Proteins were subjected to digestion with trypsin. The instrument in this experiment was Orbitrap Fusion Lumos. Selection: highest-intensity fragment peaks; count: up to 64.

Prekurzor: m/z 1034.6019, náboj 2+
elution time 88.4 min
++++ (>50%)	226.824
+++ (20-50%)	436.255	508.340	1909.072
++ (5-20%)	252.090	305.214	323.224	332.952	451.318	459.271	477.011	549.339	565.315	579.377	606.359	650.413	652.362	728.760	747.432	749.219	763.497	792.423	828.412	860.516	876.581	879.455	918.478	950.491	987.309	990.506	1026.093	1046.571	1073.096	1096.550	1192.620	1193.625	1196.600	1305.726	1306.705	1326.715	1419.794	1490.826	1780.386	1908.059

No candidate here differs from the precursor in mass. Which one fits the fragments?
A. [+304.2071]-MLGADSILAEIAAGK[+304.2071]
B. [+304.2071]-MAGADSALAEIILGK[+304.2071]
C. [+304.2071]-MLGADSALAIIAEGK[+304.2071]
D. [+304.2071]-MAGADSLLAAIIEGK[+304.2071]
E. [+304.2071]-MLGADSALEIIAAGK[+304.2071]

[+304.2071]-MLGADSALEIIAAGK[+304.2071], candidate E. The counts of b and y ions that match are 11 for A, 3 for B, 8 for C, 4 for D and 13 for E.

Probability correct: 99%
Ion assignments:
whole tag	305.21
b1	436.26
y1	451.32
y2	508.34
b2	549.34
y3	579.38
b3	606.36
y4	650.41
y5	763.50
b5	792.42
y6	876.58
b6	879.46
b7	950.49
precursor-NH3++	1026.09
b9	1192.62
b9 13C	1193.63